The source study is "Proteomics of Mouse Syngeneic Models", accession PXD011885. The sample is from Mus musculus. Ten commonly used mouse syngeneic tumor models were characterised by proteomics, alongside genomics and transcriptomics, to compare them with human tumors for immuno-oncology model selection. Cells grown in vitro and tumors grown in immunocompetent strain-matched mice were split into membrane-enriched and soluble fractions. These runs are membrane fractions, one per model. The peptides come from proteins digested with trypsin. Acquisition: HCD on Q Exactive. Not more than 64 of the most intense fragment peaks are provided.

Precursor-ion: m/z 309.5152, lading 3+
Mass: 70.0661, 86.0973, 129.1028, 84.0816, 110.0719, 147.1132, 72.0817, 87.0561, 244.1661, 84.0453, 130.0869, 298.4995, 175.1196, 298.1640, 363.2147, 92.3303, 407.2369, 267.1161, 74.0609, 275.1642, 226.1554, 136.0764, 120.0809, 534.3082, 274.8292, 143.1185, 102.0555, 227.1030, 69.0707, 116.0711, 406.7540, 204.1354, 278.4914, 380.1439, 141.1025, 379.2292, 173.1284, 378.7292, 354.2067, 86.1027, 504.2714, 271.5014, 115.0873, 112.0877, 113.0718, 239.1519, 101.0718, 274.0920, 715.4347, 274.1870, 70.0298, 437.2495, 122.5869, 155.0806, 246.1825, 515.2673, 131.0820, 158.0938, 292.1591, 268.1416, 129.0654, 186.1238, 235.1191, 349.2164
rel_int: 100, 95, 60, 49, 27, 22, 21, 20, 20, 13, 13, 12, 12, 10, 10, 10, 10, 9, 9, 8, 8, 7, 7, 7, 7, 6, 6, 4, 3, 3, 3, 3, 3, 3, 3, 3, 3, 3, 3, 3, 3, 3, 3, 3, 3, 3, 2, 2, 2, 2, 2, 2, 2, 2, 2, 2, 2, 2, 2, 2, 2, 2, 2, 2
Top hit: NPETLKPK
Confidence: likely, 70%
Observed mass: 925.524 Da
Peaks accounted for: {"imm(P)": 70.0661, "imm(L/I)": 86.0973, "y1-18": 129.1028, "imm(K-17)": 84.0816, "y1": 147.1132, "a1": 87.0561, "y2": 244.1661, "imm(E-18)": 84.0453, "y1-17": 130.0869, "y1(2+)": 74.0609, "y2-18": 226.1554, "imm(E)": 102.0555, "int PE": 227.1030, "y7(2+)": 406.7540, "y7(3+)": 271.5014, "y6(3+)": 239.1519, "y6": 715.4347, "y2(2+)": 122.5869, "y6-18(2+)": 349.2164}